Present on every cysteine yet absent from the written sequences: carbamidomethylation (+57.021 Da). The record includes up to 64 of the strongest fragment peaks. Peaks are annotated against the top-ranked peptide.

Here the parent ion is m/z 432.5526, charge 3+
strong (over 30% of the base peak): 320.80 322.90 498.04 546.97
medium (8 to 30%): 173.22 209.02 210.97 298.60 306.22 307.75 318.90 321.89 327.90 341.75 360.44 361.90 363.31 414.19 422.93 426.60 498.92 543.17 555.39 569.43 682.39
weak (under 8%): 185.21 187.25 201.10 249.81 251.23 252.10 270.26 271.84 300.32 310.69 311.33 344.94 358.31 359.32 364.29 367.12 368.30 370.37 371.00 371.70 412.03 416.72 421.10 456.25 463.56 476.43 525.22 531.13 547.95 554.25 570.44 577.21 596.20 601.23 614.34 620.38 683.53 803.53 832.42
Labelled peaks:
* 543.17 = y4
* 614.34 = y5
* 307.75 = y5++
* 270.26 = b2
* 498.04 = b4
* 569.43 = b5
* 682.39 = b6
* 341.75 = b6++
* 298.60 = y5-H2O++
* 426.60 = p-H2O+++
* 498.92 = b4 isotope
* 570.44 = b5 isotope
* 683.53 = b6 isotope
Match: LREVALAS(ph)NSR
P(correct): 0.70
Also possible: LREVALASNS(ph)R (confidence 0.25)

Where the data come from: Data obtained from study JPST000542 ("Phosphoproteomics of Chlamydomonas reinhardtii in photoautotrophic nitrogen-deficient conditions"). The study asks which phosphorylation events depend on the kinase TAR1 in Chlamydomonas reinhardtii under photoautotrophic nitrogen-deficient conditions with air containing 5% CO2. Wild type, the tar1-1 mutant and a third line (C1, probably a complemented line) were sampled at 0, 0.5 and 6 h, with four replicates each, for phosphoproteomics. Conditions of this sample: organism: Chlamydomonas reinhardtii; material: cells; genotype: tar1-1 mutant; medium: photoautotrophic, nitrogen-deficient, air with 5% CO2. enzyme=trypsin. The peptides were measured on LTQ Orbitrap. Expect fragment mass errors of up to 0.5 m/z.